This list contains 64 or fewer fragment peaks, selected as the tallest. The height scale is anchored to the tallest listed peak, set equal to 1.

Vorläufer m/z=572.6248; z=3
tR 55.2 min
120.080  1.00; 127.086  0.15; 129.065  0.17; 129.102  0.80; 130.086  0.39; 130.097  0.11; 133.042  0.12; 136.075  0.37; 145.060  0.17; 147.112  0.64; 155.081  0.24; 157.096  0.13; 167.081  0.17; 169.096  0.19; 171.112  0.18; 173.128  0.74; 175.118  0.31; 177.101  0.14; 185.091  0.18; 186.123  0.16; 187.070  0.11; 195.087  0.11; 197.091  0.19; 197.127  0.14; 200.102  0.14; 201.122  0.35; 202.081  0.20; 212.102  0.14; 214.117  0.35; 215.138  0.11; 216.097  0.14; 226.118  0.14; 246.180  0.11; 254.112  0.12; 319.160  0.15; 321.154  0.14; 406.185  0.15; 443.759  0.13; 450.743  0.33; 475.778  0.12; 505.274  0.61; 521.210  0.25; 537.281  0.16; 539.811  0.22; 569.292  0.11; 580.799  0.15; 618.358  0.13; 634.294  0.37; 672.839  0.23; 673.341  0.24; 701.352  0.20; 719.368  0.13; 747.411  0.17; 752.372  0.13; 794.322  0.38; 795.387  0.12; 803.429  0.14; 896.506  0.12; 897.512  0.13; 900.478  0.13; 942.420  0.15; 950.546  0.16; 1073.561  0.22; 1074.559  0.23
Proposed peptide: VNTGPSSPDDKLPNFK, 99%
Modifications: none
Elemental formula: C75H118N20O26
Theoretical neutral mass: 1714.8526 Da
Precursor mass error: -0.0 ppm
Matched intensity: 40%
Bonds covered: 8 of 15
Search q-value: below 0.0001
Species: Sparus aurata
Measured neutral mass: 1714.853 Da
Order taken from the database: V1-N2, P5-S6, P8-K11, P13-F15
Assignments: {"120.08": "F immonium", "129.10": "y1-H2O+", "130.09": "y1-NH3+", "147.11": "y1+", "186.12": "a2+", "197.09": "b2-NH3+", "214.12": "b2+", "505.27": "y4+", "537.28": "y9++", "569.29": "internal PDDKL", "580.80": "y10++", "618.36": "y5+", "672.84": "y12++", "673.34": "y12++ iso1", "701.35": "y13++", "1073.56": "y9+", "1074.56": "y9+ iso1"}

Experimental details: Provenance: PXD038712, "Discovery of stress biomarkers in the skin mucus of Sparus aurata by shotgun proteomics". Organism(s): Sparus aurata. Experimental condition: material: skin mucus; treatment: repeated net-handling. Proteins were digested with trypsin. Analysis was carried out on Q Exactive.